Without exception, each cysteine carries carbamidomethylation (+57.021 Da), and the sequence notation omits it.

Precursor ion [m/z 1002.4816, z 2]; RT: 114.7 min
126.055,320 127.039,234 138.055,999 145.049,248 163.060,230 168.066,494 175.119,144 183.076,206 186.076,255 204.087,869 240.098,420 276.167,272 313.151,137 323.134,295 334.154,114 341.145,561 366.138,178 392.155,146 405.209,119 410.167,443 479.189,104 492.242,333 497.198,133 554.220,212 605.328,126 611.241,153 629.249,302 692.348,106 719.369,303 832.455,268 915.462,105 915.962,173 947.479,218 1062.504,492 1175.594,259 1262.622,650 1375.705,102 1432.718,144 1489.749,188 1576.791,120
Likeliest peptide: [+27.9949]-GPGTSSGGLSIDDINLSETR - strong
Elemental formula: C81H134N24O35 | Share of listed intensity explained: 59% | Bond coverage: 18 of 19 | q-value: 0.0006 | Protein's organism: Mus musculus | Residues the ladder does not order: G1-P2
Identified fragments: y1 175.119 | b2 183.076 | b3 240.098 | y2 276.167 | a4 313.151 | b4-H2O 323.134 | b4 341.145 | y3 405.209 | b5-H2O 410.167 | y4 492.242 | b6-H2O 497.198 | b7-H2O 554.220 | y5 605.328 | b8-H2O 611.241 | b8 629.249 | y6 719.369 | y7 832.455 | y8 947.479 | y9 1062.504 | y10 1175.594 | y11 1262.622 | y12 1375.705 | y13 1432.718 | y14 1489.749 | y15 1576.791

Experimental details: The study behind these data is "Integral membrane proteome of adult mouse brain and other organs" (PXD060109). Species sampled: Mus musculus. Recorded for this sample: genotype: wild type; material: kidney; extract: integral membrane fraction (carbonate-extracted); time: adult. Protease for the digest: trypsin.